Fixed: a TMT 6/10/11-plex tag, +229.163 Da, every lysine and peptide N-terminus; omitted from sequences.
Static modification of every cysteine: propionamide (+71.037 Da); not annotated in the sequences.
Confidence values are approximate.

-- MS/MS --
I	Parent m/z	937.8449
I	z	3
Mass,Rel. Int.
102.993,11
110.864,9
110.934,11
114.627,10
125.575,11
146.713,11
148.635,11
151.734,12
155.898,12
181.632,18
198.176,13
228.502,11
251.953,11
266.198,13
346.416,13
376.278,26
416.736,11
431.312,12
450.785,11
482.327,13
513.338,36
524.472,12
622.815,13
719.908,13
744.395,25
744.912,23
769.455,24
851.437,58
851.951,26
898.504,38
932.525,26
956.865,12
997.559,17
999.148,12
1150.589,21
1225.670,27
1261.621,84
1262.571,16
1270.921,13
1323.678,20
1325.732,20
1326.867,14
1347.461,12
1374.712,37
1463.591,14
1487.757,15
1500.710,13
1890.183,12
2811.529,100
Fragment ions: 376.278 (y1), 513.338 (y2), 769.455 (y4), 898.504 (y5), 997.559 (y6), 1225.670 (y8), 1261.621 (b8), 1374.712 (b9), 1487.757 (b10), 744.395 (b10(2+)), 851.437 (b12(2+)), 2811.529 (prec)
Best hit: HIDYFNNQIIVDLVEQQHK [very strong, 99%]
Modifications: only the fixed ones
Theoretical neutral mass: 2810.5121 Da
Share of listed intensity explained: 48%
Protein match: Unconventional myosin-Id (Myo1d, Q5SYD0)
Residues: 432-450
Taxon: Mus musculus

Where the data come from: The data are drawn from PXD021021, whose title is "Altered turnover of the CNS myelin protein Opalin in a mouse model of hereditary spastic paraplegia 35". Organism: Mus musculus. Proteolytic enzyme: trypsin. The instrument was LTQ Orbitrap Velos. Processing: isotope clusters collapsed and converted to charge 1; other peaks left as measured.